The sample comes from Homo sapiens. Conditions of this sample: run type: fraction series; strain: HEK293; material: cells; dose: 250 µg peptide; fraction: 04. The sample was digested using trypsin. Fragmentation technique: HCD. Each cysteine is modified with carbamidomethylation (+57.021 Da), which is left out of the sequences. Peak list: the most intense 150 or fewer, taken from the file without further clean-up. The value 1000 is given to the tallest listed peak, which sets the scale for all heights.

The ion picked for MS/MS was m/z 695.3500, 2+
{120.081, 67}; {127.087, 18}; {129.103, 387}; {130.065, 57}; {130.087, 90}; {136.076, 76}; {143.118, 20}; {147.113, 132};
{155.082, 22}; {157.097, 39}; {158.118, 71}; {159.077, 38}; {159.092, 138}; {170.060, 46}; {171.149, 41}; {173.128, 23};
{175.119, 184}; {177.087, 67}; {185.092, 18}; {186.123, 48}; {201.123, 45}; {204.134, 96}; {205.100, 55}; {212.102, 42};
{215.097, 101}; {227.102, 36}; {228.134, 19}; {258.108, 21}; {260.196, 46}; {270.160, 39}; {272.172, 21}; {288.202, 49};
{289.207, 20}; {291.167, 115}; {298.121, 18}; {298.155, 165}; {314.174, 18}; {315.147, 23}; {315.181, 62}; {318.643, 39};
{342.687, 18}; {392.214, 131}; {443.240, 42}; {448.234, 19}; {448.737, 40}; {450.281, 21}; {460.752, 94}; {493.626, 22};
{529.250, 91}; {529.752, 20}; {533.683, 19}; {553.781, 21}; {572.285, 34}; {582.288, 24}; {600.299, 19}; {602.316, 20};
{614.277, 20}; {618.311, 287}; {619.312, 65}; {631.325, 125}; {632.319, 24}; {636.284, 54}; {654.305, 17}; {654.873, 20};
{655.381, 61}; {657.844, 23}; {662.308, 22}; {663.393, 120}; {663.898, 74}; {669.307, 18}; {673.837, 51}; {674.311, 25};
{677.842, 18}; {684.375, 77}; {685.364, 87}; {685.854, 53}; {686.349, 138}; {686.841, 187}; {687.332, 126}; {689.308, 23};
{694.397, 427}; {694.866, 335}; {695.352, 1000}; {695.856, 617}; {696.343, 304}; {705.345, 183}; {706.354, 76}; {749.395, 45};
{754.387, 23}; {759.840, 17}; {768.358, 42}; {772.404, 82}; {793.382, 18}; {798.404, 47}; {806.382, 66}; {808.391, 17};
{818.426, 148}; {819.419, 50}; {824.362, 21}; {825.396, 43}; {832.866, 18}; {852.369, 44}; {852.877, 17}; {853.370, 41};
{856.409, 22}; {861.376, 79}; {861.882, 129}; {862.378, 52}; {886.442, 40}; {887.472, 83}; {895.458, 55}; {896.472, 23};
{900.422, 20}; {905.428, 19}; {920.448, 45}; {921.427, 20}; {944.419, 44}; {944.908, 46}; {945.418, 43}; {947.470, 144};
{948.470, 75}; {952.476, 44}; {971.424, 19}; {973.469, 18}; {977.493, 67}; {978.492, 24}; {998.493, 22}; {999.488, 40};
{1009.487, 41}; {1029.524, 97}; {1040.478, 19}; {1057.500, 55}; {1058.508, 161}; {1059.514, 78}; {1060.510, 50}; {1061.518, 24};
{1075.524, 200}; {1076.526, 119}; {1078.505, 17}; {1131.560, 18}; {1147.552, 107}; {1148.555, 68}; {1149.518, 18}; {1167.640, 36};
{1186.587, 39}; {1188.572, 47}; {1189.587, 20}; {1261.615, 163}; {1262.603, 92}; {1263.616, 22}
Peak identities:
| m/z | ion |
|---|---|
| 695.35 | precursor^2+ |
| 695.86 | precursor^2+ 13C |
| 129.10 | y1-H2O |
| 618.31 | y6 |
| 1075.52 | y10 |
| 686.84 | precursor-NH3^2+ |
| 705.35 | y7 |
| 298.16 | b2-NH3 |
| 1261.62 | y11 |
| 1058.51 | y10-NH3 |
| 818.43 | y8 |
| 947.47 | y9 |
| 686.35 | precursor-H2O^2+ |
| 159.09 | W immonium |
| 147.11 | y1 |
| 392.21 | y4 |
| 687.33 | y7-H2O |
| 1076.53 | y10 13C |
| 291.17 | y3 |
| 204.13 | y2 |
| 130.09 | y1-NH3 |
| 685.36 | b5 |
| 772.40 | b6 |
| 1059.51 | y10-NH3 13C |
| 706.35 | y7 13C |
| 948.47 | y9 13C |
| 619.31 | y6 13C |
| 315.18 | b2 |
| 1057.50 | y10-H2O |
| 1060.51 | y10-NH3 13C2 |
| 186.12 | y2-H2O |
| 201.12 | internal LS |
| 443.24 | b3 |
| 157.10 | internal SP-CO |
| 1186.59 | b10 |
| 227.10 | internal PE |
| 572.29 | b4 |
| 1061.52 | y10-NH3 13C3 |
| 315.15 | internal WQ |
| 754.39 | b6-H2O |
| 173.13 | internal LS-CO |
| 998.49 | b8 |
| 258.11 | internal QE |
| 600.30 | y6-H2O |
| 185.09 | internal SP |
Interpretation: KWQELSPETSGK
Estimated probability: 90%
Modified residues: none | Elemental formula: C61H96N16O21 | Precursor error: -5.9 ppm | Matched intensity: 51% | Backbone bonds with an ion: 10 of 11 | Protein: E3 ubiquitin-protein ligase RNF216 (RNF216, Q9NWF9) | Position in protein: 414-425 | Species: Homo sapiens | Precursor neutral mass: 1388.685 Da | Residues the ladder does not order: P7-E8